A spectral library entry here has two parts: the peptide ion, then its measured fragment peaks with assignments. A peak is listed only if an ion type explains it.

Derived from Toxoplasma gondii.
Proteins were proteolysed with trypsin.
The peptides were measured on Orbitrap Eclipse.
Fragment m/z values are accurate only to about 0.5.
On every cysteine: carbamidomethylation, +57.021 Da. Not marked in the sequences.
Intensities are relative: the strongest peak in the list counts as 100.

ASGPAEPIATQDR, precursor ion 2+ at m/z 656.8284
141.10	3	b2-H2O
175.15	6	y1
198.15	2	b3-H2O
295.15	4	b4-H2O
313.20	3	b4
366.22	3	b5-H2O
384.23	3	b5
485.31	3	a6
495.28	6	b6-H2O
496.14	2	b6-H2O isotope
513.33	5	b6
519.30	6	y4
520.26	2	y4 isotope
549.52	9	y10++
578.00	3	y11++
590.34	7	y5
591.31	3	y5 isotope
703.45	4	y6
782.55	2	y7-H2O
783.52	2	y7-NH3
800.54	100	y7
801.52	36	y7 isotope
911.53	2	y8-H2O
929.53	13	y8
930.56	6	y8 isotope
1000.59	6	y9
1001.66	3	y9 isotope
1097.62	3	y10
Conf.: 99%